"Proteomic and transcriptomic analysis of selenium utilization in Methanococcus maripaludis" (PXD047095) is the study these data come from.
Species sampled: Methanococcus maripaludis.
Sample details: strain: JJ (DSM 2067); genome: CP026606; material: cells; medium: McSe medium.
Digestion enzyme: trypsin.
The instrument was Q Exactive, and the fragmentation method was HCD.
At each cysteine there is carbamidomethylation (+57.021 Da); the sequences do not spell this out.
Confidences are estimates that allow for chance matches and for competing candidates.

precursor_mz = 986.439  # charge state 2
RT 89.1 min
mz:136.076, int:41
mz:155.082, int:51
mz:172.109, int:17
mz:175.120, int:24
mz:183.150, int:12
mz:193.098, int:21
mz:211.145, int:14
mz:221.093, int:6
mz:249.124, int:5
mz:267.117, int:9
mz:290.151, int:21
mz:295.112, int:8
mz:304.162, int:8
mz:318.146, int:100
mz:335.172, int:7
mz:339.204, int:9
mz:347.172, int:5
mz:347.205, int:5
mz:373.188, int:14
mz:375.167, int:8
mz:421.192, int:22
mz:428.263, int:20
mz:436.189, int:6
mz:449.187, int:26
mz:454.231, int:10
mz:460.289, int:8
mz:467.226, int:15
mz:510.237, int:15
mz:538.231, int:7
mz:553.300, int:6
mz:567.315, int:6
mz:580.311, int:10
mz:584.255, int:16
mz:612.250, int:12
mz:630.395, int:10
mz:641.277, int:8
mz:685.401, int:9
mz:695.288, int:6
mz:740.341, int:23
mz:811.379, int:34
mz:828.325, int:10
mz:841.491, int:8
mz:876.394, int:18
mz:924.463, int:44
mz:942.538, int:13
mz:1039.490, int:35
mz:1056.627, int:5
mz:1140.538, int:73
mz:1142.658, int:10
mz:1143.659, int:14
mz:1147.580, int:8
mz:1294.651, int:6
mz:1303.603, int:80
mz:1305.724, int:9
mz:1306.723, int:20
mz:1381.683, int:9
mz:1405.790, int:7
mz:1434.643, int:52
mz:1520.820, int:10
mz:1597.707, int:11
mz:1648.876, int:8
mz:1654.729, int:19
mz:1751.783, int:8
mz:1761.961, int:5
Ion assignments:
136.08  Y immonium
155.08  internal PG
175.12  y1
193.10  a2
221.09  b2
267.12  internal YM-CO
290.15  a3
295.11  internal YM
304.16  y2
318.15  b3
347.17  a4
375.17  b4
449.19  internal PGYM
467.23  y3
510.24  a5
538.23  b5
580.31  y4
612.25  internal PGYMY
740.34  y5
811.38  y6
876.39  y14^2
924.46  y7
1039.49  y8
1140.54  y9
1303.60  y10
1434.64  y11
1597.71  y12
1654.73  y13
1751.78  y14
Proposed sequence: GYPGYMYTDLACLYER (99%)
Modified residues: only the fixed ones | Monoisotopic mass: 1970.8543 Da | Observed mass: 1970.863 Da | Stretches of unproven order: G1-Y2
Likely interfering peptide: LPIQDVYSITGVGTVPVGR, charge 2, m/z 986.05; its peaks: b2 211.15, y4 428.26, b5 567.32, y7 685.40, y9 841.49, y10 942.54, y12 1142.66, y13 1305.72